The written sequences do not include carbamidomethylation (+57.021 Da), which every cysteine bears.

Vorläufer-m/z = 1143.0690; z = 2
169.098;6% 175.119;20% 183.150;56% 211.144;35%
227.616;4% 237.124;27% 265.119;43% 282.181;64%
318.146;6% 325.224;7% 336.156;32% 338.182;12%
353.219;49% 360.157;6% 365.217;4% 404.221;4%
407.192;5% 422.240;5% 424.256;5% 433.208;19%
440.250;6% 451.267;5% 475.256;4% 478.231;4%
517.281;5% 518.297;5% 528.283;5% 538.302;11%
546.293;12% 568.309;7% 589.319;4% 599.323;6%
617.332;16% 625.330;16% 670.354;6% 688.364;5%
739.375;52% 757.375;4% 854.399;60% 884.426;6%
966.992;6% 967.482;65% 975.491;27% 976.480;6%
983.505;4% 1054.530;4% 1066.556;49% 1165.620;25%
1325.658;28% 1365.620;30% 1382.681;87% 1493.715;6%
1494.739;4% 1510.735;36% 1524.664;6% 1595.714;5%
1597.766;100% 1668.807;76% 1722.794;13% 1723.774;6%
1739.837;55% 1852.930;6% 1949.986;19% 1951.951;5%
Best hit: TYAPIAASQGCVVIDNSSLYR
Reliability: 99%
Mass error: +3.4 ppm | Cleavages seen: 19 of 20 | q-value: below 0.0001 | Protein: Aspartate-semialdehyde dehydrogenase (asd, A1B5R5) | Residues: 79-99 | Organism: Paracoccus denitrificans | Precursor neutral mass: 2284.123 Da | Order taken from the database: T1-Y2
Assignments: 1597.766 is y14, 1382.681 is y12, 1668.807 is y15, 967.482 is y8, 282.181 is int. API, 854.399 is y7, 183.150 is int. PI-CO, 1739.837 is y16, 739.375 is y6, 1066.556 is y9, 353.219 is int. APIA, 265.119 is b2, 1510.735 is y13, 211.144 is int. PI, 336.156 is b3, 1325.658 is y11, 237.124 is a2, 975.491 is y18++, 1165.620 is y10, 175.119 is y1, 1949.986 is y18, 433.208 is b4, 617.332 is b6, 625.330 is y5, 1722.794 is y16-NH3, 546.293 is b5, 338.182 is y2, 538.302 is y4, 568.309 is int. PIAASQ, 318.146 is b3-H2O, 1852.930 is y17, 1493.715 is y13-NH3, 169.098 is int. AP, 440.250 is int. PIAAS, 670.354 is b7-H2O, 599.323 is b6-H2O, 966.992 is y18-NH3++, 528.283 is b5-H2O, 688.364 is b7, 451.267 is y3, 518.297 is a5

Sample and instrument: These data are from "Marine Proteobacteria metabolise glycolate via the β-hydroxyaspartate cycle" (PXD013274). This one is from Paracoccus denitrificans PD1222. Conditions of this sample: strain: PD1222; material: cells; time: mid-exponential phase; extract: SDS lysate, tryptic peptides (SP3). Enzyme used for proteolysis: trypsin. The instrument was Q Exactive.